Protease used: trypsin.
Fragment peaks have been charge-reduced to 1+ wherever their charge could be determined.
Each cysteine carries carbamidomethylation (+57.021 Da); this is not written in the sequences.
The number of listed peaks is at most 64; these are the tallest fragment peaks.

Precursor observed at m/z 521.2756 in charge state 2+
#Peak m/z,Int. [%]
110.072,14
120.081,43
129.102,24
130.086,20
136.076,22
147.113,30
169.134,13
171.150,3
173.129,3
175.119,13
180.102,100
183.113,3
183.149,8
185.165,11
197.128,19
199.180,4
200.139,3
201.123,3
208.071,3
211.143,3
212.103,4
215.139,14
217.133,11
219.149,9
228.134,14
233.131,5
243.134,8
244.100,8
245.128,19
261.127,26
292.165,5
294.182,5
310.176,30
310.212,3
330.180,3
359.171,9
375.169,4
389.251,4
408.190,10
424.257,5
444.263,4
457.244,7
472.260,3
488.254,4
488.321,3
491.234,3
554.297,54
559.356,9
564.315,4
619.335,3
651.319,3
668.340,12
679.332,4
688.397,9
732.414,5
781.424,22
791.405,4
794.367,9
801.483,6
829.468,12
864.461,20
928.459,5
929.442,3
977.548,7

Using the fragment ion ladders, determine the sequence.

Taking the precursor at m/z 521.2756 with its charge of 2+, we get a neutral mass of 1040.537 Da.

y series, read from the C-terminus, beginning at water plus a proton (19.018):
y1 147.113: +128.095 = K
y2 310.176: +163.063 = Y
y3 457.244: +147.068 = F
y4 554.297: +97.053 = P
y5 668.340: +114.043 = N
y6 781.424: +113.084 = L/I
y7 928.459: +147.035 = M(+15.99)
Last y -> MH+ (whole peptide): 113.08 = L/I

b series from the N-terminal end, starting value H+ (1.007):
b2 261.127: +260.120 = a mass that would fit L/I + M(+15.99), or P + Y
b4 488.254: +227.127 = a mass that would fit A + R, or L/I + N, or Q + V

So the match is LM[+15.9949]LNPFYK, and its mass works out to 1040.536 Da. The masses do not tell L from I, so that choice is not read from the ladders.

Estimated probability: 99%
Fragment matches: 120.081 -> imm(F) | 129.102 -> y1-H2O+ | 130.086 -> y1-NH3+ | 136.076 -> imm(Y) | 147.113 -> y1+ | 197.128 -> b2-CH4SO+ | 233.131 -> a2+ | 261.127 -> b2+ | 292.165 -> y2-H2O+ | 310.176 -> y2+ | 310.212 -> b3-CH4SO+ | 359.171 -> int NPF | 375.169 -> int M[+15.9949]LN | 408.190 -> int PFY | 424.257 -> b4-CH4SO+ | 457.244 -> y3+ | 488.254 -> b4+ | 554.297 -> y4+ | 651.319 -> y5-NH3+ | 668.340 -> y5+ | 781.424 -> y6+ | 864.461 -> y7-CH4SO+ | 928.459 -> y7+